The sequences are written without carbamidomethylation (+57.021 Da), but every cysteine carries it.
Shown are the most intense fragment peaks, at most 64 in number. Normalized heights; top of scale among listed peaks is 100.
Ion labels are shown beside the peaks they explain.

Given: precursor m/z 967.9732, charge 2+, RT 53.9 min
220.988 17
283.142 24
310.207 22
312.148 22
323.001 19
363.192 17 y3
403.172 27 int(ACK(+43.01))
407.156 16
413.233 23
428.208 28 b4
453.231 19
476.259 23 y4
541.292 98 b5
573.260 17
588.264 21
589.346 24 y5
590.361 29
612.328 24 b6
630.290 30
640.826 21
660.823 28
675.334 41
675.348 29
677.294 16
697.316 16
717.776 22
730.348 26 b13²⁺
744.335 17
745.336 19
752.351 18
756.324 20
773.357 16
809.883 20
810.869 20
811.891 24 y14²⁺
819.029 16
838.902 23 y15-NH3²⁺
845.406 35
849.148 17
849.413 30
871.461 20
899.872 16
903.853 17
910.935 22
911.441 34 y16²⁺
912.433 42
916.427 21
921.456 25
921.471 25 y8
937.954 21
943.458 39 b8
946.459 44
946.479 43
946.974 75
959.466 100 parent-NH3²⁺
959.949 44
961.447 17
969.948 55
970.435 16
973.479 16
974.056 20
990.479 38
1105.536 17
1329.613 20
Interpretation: LQADIACK(+43.01)ANSMLLDTK
Match confidence: 70%
Other candidates: LQADIACKANSMLLDTK(+43.01) (confidence 15%); anything else (confidence 15%)
These differ only in where the modification sits.
Precursor neutral mass: 1933.932 Da

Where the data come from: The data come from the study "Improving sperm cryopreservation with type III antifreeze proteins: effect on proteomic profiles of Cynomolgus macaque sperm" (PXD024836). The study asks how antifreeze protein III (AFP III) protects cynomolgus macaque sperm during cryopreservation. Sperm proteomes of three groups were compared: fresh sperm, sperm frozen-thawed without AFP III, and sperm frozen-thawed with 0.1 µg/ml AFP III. For digestion, trypsin was used. Spectra were acquired on timsTOF Pro.